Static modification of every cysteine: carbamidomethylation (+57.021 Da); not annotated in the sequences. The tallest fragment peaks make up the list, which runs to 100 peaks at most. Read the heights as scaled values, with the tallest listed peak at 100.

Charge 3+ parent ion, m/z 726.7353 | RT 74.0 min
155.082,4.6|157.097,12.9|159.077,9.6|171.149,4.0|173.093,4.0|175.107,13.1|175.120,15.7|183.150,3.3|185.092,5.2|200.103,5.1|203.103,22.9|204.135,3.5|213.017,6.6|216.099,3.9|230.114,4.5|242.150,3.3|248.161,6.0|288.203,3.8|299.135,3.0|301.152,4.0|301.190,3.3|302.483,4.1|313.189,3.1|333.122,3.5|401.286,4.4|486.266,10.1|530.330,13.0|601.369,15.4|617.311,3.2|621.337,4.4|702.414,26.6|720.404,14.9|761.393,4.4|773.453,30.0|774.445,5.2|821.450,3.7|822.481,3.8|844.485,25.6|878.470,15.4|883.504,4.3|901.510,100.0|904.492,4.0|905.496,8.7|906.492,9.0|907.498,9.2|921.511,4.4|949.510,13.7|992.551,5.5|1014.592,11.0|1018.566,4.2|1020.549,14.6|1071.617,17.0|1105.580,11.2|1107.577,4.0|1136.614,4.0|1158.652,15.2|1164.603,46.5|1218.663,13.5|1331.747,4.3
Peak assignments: 175.120 is y1, 288.203 is y2, 401.286 is y3, 530.330 is y4, 601.369 is y5, 301.190 is y5 2+, 702.414 is y6, 773.453 is y7, 844.485 is y8, 901.510 is y9, 1014.592 is y10, 1071.617 is y11, 1158.652 is y12, 621.337 is b5, 720.404 is b6, 821.450 is b7, 878.470 is b8, 949.510 is b9, 1020.549 is b10, 1107.577 is b11, 1164.603 is b12, 883.504 is y9-H2O, 921.511 is a9, 992.551 is a10, 155.082 is int AT-H2O, 159.077 is int TG, 173.093 is int AT, 200.103 is int GAA, 216.099 is int ASG, 230.114 is int TGA, 242.150 is int IGA, 301.152 is int TGAA, 313.189 is int IGAA
What it could be:
  TRTYVVTGAASGIGAATAELLR (0.99)
Modifications: none; Monoisotopic mass: 2177.1804 Da; Precursor mass error: +1.7 ppm

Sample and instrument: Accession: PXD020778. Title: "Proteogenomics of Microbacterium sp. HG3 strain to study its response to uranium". organism=Microbacterium sp. The sample: strain: HG3. The digesting enzyme was trypsin. Instrument: Q Exactive HF.